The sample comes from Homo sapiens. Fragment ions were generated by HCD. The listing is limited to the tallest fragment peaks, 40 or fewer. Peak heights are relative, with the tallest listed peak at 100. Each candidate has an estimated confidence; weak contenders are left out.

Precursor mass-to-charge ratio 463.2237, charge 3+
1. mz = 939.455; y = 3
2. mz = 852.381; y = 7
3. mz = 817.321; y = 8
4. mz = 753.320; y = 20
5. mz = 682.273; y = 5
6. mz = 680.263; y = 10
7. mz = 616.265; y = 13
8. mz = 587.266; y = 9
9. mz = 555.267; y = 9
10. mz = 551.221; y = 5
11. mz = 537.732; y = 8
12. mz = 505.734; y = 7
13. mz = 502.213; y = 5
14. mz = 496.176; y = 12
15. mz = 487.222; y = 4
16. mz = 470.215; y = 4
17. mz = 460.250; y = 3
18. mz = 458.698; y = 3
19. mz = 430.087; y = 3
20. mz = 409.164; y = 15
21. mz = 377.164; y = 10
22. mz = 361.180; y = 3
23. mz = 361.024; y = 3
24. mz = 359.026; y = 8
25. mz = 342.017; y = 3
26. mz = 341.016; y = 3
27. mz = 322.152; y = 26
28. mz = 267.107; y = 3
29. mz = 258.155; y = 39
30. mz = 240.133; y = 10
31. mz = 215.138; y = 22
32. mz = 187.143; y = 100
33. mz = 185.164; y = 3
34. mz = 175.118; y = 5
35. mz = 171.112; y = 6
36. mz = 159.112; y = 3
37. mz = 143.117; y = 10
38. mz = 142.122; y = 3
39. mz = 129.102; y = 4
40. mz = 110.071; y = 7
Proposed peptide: TLVASVHENDM[Oxidation]R
Est. probability: 99%
Modifications: oxidation on M11 | Calculated mass: 1386.6562 Da | Precursor error: -5.0 ppm | Bonds covered: 9 of 11 | Precursor neutral mass: 1386.649 Da | Residues the ladder does not order: T1-L2, N9-D10
Labelled peaks: 110.071 = Imm-H, 143.117 = internal VA-CO, 171.112 = internal VA, 175.118 = y1, 187.143 = a2, 215.138 = b2, 258.155 = y2-CH4SO, 267.107 = y4-H2O++, 322.152 = y2, 377.164 = y6-CH4SO++, 409.164 = y6++, 458.698 = y7++, 470.215 = y8-CH4SO++, 487.222 = y4-CH4SO, 496.176 = internal HEND, 502.213 = y8++, 505.734 = y9-CH4SO++, 537.732 = y9++, 551.221 = y4, 555.267 = y10-CH4SO++, 587.266 = y10++, 616.265 = y5-CH4SO, 680.263 = y5, 753.320 = y6-CH4SO, 817.321 = y6